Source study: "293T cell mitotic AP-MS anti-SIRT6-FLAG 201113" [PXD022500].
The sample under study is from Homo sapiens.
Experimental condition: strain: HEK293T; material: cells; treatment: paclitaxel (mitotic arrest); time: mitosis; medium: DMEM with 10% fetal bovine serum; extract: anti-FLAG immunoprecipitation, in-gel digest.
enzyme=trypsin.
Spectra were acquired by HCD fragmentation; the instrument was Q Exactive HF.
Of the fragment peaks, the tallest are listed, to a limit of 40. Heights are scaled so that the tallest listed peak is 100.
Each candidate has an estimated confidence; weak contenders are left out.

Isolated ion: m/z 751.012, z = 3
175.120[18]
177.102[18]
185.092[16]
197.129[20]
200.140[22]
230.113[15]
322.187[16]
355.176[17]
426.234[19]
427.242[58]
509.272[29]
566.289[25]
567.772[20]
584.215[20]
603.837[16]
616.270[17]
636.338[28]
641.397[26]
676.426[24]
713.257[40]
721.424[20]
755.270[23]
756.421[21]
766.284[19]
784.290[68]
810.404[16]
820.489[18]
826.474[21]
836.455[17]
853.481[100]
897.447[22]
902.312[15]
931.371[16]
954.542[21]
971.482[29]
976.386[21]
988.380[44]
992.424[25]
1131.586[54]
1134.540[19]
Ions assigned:
721.424,y6
820.489,y7 +V
755.270,b6
902.312,b7 +M[Oxidation]
Proposed peptide: C[Carbamidomethyl]EH[Carbamidomethyl]DGVM[Oxidation]TGANGEVSFINIK
Match confidence: doubtful
Alternatives: C[Carbamidomethyl]EHD[Carbamidomethyl]GVM[Oxidation]TGANGEVSFINIK (doubtful); C[Carbamidomethyl]E[Carbamidomethyl]HDGVM[Oxidation]TGANGEVSFINIK (doubtful); [Carbamidomethyl]-C[Carbamidomethyl]EHDGVM[Oxidation]TGANGEVSFINIK (doubtful)
The peaks do not settle the modification site.
Measured neutral mass: 2250.014 Da